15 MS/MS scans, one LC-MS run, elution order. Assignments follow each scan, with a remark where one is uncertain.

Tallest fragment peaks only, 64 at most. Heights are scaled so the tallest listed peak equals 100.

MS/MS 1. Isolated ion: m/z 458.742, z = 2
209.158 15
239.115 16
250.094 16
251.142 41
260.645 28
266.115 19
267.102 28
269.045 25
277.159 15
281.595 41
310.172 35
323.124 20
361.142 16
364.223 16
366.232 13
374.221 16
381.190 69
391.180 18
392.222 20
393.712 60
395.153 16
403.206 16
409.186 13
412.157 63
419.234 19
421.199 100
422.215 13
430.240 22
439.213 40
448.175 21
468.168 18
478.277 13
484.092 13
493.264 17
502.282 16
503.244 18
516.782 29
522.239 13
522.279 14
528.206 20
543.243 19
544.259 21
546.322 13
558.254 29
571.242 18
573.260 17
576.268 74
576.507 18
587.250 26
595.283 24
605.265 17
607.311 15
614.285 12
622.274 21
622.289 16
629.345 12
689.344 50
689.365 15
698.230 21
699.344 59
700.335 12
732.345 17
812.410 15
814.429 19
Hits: {"NLLHEYK": "65%"}
Peak identities: y(2) (310.172), y(3) (439.213), y(4) (576.268), y(5) (689.365), b(4) (478.277), b(5) (607.311), y(3)-H2O (421.199), y(4)-H2O (558.254)

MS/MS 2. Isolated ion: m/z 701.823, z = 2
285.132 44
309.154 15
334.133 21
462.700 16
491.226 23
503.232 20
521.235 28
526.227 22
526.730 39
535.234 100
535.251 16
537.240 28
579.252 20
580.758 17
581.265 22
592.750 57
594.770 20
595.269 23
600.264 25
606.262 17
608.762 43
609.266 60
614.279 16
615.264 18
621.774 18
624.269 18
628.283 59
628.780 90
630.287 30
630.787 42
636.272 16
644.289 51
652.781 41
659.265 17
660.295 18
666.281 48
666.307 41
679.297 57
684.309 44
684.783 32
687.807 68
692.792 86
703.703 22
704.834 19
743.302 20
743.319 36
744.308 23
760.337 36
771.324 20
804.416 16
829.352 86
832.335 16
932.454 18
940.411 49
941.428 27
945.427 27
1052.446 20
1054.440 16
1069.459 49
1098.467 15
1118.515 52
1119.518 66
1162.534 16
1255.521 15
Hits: {"FHGEEGMGQGVVR": "35%"}
Peak identities: y(9) (932.454), y(11) (1118.515), b(2) (285.132), b(12)-NH3²⁺ (606.262), y(11)+i (1119.518)

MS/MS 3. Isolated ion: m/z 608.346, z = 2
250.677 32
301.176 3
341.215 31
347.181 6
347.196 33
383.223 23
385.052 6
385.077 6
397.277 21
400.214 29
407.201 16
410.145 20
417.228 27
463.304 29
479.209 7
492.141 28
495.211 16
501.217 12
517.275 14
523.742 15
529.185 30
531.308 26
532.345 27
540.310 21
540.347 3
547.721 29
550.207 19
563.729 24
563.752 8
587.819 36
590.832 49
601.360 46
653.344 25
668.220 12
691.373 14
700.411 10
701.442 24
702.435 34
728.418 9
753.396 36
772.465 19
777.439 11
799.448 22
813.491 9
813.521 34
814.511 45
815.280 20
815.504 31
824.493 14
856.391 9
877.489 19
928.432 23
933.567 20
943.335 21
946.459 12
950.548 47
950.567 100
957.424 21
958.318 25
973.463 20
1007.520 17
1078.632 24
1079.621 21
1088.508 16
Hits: {"HQHLVLALER": "80%"}
Peak identities: y(5) (601.360), y(7) (813.521), y(8) (950.567), y(9) (1078.632), b(6) (728.418), b(7) (799.448), y(3)-NH3 (400.214), y(8)-NH3 (933.567), y(9)-NH3²⁺ (531.308), int LVLA (397.277)

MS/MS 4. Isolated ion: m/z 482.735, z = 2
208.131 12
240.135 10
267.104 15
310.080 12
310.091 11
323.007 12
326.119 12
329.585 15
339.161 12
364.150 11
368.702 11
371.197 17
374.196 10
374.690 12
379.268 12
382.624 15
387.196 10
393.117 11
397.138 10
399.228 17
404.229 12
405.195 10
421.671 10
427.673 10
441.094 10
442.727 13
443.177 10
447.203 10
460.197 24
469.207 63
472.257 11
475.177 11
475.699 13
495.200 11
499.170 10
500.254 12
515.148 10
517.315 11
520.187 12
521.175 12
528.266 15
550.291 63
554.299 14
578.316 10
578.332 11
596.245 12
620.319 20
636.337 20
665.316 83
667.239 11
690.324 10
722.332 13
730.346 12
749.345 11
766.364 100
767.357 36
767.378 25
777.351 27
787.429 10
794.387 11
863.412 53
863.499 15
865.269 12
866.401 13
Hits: {"TPTDFVER": "75%"}
Peak identities: y(4) (550.291), y(5) (665.316), y(6) (766.364), y(7) (863.412), y(6)-NH3 (749.345), y(6)-H2O²⁺ (374.690), int TDF (364.150)

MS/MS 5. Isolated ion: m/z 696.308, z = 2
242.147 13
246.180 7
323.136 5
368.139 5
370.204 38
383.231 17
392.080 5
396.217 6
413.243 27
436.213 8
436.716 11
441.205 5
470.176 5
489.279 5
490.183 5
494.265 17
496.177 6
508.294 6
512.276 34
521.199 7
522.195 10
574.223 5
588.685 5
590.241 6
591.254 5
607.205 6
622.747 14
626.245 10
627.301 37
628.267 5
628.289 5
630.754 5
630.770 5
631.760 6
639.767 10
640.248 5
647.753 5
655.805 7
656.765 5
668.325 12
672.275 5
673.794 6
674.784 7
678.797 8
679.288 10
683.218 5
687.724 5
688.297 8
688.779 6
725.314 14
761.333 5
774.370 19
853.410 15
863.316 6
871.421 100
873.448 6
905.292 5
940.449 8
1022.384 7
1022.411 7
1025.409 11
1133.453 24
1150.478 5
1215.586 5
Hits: unassigned

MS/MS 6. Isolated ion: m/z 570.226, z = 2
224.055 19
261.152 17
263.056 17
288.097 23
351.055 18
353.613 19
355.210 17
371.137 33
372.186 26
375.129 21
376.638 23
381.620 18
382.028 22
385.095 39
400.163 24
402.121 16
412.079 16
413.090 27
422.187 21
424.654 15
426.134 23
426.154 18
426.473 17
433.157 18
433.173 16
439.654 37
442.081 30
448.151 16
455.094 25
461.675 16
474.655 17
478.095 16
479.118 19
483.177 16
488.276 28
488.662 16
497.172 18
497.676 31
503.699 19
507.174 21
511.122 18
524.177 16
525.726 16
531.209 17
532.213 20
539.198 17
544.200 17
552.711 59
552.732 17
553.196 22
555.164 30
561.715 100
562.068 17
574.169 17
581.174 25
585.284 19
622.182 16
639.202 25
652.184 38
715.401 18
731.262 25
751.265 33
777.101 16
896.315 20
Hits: unknown

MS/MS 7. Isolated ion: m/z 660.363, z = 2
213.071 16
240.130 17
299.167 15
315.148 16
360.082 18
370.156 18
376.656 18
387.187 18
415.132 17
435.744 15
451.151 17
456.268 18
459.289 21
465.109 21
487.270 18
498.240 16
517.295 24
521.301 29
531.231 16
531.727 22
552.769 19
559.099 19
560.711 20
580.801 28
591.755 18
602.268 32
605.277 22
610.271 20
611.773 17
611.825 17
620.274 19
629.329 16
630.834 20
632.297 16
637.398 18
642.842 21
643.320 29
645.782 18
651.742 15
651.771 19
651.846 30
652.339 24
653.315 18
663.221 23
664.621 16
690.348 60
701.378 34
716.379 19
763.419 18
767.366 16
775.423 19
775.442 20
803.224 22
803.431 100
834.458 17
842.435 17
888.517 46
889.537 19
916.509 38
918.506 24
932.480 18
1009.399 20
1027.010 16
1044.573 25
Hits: {"RLSEFGLIQEK": "75%"}
Peak identities: y(4) (517.295), y(7) (834.458), b(6) (690.348), b(7) (803.431), b(8) (916.509), b(9) (1044.573), y(3)-NH3 (387.187), a(8) (888.517), prec-NH3²⁺ (651.846)

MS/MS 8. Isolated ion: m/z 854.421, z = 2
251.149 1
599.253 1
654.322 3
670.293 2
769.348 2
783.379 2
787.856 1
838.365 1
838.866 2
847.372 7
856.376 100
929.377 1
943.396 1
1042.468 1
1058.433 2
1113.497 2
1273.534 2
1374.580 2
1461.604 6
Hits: no peptide assigned

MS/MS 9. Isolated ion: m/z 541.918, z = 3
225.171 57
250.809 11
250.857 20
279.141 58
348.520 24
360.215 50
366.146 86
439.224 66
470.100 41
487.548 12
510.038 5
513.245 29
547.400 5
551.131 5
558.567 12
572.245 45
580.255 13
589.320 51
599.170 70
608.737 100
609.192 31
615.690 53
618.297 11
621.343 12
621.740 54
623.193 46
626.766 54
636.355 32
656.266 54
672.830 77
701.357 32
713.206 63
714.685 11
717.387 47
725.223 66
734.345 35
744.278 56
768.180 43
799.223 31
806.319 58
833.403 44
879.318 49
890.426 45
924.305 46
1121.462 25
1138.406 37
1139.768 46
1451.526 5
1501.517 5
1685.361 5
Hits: no peptide assigned

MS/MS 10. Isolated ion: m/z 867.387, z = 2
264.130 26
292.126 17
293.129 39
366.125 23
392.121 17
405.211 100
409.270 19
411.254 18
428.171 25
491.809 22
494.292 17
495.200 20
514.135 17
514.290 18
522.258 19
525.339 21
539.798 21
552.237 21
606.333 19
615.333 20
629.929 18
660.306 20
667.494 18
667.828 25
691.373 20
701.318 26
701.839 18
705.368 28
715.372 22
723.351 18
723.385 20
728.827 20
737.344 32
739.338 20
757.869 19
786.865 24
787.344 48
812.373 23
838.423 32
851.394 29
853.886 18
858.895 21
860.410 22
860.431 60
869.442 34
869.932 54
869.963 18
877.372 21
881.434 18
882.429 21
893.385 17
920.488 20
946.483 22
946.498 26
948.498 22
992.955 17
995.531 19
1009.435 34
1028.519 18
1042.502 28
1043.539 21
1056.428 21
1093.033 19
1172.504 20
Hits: none found

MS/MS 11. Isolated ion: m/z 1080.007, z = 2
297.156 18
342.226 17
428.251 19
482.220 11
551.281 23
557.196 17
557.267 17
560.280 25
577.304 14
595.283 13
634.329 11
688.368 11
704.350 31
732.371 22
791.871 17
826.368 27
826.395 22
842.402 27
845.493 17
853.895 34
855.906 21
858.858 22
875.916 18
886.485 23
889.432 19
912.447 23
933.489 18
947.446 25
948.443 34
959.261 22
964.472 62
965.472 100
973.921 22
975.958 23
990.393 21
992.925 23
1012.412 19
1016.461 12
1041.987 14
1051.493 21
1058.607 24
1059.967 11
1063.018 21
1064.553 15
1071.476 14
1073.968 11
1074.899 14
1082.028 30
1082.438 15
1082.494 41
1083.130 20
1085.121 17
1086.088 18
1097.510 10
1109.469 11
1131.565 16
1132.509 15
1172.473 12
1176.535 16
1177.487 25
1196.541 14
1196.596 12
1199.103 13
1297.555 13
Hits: {"DESVAHGRIDNVDAFMNIR": "50%"}
Peak identities: y(12)²⁺ (732.371), b(9) (965.472), b(9)-NH3 (948.443), b(11)-H2O (1176.535)

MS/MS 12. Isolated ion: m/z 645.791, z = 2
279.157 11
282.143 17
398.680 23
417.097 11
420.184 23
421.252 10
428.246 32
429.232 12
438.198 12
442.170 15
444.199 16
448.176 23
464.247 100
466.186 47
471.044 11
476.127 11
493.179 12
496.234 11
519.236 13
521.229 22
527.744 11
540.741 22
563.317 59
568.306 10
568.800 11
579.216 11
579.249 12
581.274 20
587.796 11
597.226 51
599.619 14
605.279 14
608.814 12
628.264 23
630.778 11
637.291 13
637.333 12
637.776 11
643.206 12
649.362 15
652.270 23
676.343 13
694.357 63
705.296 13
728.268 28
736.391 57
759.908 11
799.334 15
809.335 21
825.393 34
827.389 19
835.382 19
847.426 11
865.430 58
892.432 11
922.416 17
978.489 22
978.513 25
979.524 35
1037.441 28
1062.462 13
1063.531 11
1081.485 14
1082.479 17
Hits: none found

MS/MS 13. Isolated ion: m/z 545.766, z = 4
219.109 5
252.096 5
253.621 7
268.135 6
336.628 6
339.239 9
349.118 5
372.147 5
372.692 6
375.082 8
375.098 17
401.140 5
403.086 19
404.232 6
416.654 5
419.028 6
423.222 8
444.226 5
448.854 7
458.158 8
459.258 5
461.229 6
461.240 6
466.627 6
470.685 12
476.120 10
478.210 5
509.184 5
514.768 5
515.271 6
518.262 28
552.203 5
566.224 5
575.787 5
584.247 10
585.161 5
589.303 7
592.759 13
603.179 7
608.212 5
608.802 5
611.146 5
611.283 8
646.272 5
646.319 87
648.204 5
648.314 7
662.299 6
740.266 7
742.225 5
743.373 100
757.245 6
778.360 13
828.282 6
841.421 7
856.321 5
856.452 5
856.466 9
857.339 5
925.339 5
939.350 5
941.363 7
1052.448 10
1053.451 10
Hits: unassigned

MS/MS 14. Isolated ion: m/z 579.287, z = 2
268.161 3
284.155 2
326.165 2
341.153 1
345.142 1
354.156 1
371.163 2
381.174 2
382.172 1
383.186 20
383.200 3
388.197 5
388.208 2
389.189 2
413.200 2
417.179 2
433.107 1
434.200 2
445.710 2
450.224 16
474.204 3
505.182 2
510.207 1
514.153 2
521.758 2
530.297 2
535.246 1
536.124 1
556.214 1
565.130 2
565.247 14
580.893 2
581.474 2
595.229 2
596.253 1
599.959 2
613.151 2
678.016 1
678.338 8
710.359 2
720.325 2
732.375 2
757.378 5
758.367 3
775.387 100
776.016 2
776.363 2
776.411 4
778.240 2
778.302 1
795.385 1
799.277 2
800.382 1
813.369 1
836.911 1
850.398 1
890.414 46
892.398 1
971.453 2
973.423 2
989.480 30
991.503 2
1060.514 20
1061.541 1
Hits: no reliable match

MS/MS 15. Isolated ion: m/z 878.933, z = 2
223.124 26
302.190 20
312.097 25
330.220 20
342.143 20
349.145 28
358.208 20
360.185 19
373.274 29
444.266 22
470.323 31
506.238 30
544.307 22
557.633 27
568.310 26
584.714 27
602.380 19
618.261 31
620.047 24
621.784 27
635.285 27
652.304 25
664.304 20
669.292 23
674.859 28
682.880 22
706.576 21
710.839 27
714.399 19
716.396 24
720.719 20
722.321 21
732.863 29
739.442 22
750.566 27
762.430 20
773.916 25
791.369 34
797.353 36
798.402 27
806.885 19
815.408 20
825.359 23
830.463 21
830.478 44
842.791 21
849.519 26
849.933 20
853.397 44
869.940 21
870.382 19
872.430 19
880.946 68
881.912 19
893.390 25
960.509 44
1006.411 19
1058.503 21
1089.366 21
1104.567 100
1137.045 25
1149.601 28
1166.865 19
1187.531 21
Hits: no reliable match

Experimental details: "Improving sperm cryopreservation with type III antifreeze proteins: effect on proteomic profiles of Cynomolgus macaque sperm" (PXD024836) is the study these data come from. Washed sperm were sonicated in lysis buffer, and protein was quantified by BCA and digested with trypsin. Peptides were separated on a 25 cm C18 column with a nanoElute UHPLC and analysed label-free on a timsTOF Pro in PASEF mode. Conditions of this sample: organism: Macaca fascicularis; material: sperm. The enzyme used for digestion was trypsin. Which instrument? timsTOF Pro.